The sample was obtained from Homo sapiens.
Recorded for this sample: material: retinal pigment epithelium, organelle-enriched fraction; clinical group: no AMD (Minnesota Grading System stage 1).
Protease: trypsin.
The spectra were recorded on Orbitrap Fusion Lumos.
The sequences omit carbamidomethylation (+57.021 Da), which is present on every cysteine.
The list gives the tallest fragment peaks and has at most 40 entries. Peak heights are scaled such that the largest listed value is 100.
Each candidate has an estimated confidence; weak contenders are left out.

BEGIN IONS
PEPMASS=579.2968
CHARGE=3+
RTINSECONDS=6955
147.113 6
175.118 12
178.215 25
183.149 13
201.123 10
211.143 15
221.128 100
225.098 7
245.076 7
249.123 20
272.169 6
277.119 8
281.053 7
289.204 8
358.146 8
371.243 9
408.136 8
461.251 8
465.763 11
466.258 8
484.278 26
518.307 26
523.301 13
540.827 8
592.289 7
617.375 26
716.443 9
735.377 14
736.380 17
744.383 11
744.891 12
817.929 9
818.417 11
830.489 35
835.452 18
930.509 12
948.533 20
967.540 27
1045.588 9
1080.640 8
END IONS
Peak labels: y1 (175.12), y2 (272.17), y3 (371.24), y4 (518.31), y5 (617.38), y6 (716.44), y7 (830.49), y8 (967.54), y8++ (484.28), y9 (1080.64), y9++ (540.83), y12++ (744.38), y13++ (817.93), b2 (249.12), y12-H2O++ (735.38), a2 (221.13), int(ED) (245.08), int(FE) (277.12), int(EDY) (408.14), y12++ M+1 (744.89)
Candidate sequences:
  TFEDYLHNVVFVPR, probability 0.99
PTMs: none
Chemical formula: C82H118N20O22
Mass error: -2.5 ppm
Intensity explained: 62%
Bond coverage: 11 of 13
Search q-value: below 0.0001
Source protein: Insulin receptor (INSR, P06213)
Protein's organism: Homo sapiens
Order taken from the database: E3-Y5
Likely co-fragmented peptide: LPLVVEDFVK, charge 2, m/z 579.84; its peaks: y1 (147.11), b2 (211.14), y6 (736.38), y7 (835.45), y8 (948.53), y9 (1045.59)